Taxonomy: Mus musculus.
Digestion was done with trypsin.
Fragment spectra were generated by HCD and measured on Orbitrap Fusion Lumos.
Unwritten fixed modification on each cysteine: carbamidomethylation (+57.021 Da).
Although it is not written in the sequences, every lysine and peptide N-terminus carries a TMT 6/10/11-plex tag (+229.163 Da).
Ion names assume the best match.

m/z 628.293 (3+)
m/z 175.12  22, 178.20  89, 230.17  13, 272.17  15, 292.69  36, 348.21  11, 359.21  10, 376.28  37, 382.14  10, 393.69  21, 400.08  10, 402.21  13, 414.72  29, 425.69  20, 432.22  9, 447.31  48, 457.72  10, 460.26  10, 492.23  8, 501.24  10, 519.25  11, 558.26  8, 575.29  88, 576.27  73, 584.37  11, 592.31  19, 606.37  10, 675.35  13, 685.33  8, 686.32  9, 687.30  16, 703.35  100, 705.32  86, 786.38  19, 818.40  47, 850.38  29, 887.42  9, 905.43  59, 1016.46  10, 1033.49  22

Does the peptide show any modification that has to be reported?
Yes, it carries oxidation on M5.

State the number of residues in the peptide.
15 residues long.

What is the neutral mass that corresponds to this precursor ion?
The value is 1881.857 Da, the product of (m/z − 1.00728) and 3.

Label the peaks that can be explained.
y1 175.12, y4 432.22, y5 519.25, y6 576.27, y7 705.32, y8 818.40, y9 905.43, y10 1033.49, b1 359.21, b2 460.26, b3 575.29, b4 703.35, b5 850.38, y5-H2O 501.24, y6-H2O 558.26, y7-H2O 687.30, y9-H2O 887.42, y10-NH3 1016.46, b4-H2O 685.33, b4-NH3 686.32, b5-CH4SO 786.38, a4 675.35, intact tag 230.17

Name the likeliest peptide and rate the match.
ETDQM[+15.9949]QSLEGSGAER
Probability correct: 0.99

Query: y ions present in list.
y1, y4, y5, y6, y7, y8, y9 and y10.